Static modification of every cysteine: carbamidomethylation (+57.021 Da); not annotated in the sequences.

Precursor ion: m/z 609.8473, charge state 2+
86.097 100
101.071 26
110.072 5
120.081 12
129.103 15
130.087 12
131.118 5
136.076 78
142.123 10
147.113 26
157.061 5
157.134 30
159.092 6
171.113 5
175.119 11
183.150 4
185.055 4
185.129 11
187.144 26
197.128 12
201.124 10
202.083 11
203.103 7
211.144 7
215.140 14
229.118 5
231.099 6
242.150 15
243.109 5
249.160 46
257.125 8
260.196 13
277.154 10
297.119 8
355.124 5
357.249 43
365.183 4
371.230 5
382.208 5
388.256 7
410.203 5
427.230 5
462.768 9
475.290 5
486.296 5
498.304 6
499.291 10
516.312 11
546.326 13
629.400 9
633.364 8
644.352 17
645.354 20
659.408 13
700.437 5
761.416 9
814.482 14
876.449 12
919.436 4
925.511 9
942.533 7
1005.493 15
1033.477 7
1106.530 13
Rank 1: YLQNAIQQLK
Match probability: 99%
Mods: none | Monoisotopic mass: 1217.6768 Da | Intensity explained: 56% | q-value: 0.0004 | From protein: ATP synthase F(0) complex subunit B2, mitochondrial (asb-2, Q19126) | Organism: Caenorhabditis elegans | Neutral mass: 1217.680 Da
Annotation: Imm-L/I 86.097, Imm-Q 101.071, y(1)-H2O 129.103, y(1)-NH3 130.087, Imm-Y 136.076, y(1) 147.113, AI-CO internal 157.134, AI internal 185.129, LQ internal 242.150, QN internal 243.109, a(2) 249.160, QQ internal 257.125, y(2) 260.196, b(2) 277.154, y(3)-NH3 371.230, y(3) 388.256, LQNA internal 427.230, y(4)-H2O 498.304, y(4)-NH3 499.291, y(4) 516.312, y(5) 629.400, y(6) 700.437, y(7) 814.482, y(8)-NH3 925.511, y(8) 942.533
Likely interfering peptide: ITEDGAFEPLK/2 at m/z 610.32, with b(2) 215.140, y(3) 357.249, y(4) 486.296, y(5) 633.364, y(7) 761.416, y(8) 876.449, y(9) 1005.493, y(10) 1106.530

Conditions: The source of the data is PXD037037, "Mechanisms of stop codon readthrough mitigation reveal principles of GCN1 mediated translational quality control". Organisms in this study: Caenorhabditis elegans and Homo sapiens. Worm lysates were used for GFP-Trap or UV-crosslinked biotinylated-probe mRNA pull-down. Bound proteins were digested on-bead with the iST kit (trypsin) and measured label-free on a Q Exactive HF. Enzymatic digestion was performed using trypsin. For these measurements the instrument was Q Exactive HF and fragmentation was done by HCD.